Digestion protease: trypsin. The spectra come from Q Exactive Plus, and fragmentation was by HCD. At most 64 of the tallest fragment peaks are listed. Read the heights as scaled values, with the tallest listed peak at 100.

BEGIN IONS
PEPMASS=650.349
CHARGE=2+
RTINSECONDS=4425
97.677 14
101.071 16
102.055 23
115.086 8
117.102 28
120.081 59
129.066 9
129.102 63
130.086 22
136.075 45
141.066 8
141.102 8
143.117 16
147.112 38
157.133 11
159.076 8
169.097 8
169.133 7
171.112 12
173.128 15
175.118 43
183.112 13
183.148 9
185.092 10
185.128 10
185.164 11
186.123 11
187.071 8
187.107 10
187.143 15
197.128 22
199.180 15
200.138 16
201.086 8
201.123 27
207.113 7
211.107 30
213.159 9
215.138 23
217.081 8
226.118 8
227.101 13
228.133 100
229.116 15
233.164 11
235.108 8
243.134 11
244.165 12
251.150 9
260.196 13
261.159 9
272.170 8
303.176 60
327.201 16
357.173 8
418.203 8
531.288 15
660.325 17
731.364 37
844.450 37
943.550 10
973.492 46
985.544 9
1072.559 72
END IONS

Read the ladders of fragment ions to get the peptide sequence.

The precursor at m/z 650.349, charge 2+, has a neutral mass of 1298.683 Da.

y ladder, starting at 19.018 for water plus a proton, read from the C-terminus:
y1 175.118: +156.100 = R
y2 303.176: +128.058 = Q
y3 418.203: +115.027 = D
y4 531.288: +113.085 = L/I
y5 660.325: +129.037 = E
y6 731.364: +71.039 = A
y7 844.450: +113.086 = L/I
y8 973.492: +129.042 = E
y9 1072.559: +99.067 = V
Whole peptide (MH+) minus the last y ion: 227.13 = a gap (could be A + R, or L/I + N, or Q + V, in either order)

Start at 1.007 (a proton) and follow the b series from the N-terminus:
b2 228.133: +227.126 = a gap (could be A + R, or L/I + N, or Q + V, in either order)
b3 327.201: +99.068 = V

Result: <gap 227.126>VELAELDQR, incomplete where a mass is shown. Each L may be isoleucine.

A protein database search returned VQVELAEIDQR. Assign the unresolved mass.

VQ weighs 227.127, for the gap of 227.126.
Peptide mass: 1298.683 Da (calculated).

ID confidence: very strong
Fragment matches:
228.133 → b2
1072.559 → y9
303.176 → y2
973.492 → y8
175.118 → y1
731.364 → y6
844.450 → y7
211.107 → b2-NH3
102.055 → immonium E
660.325 → y5
101.071 → immonium Q
327.201 → b3
200.138 → a2
531.288 → y4
357.173 → QVE internal
418.203 → y3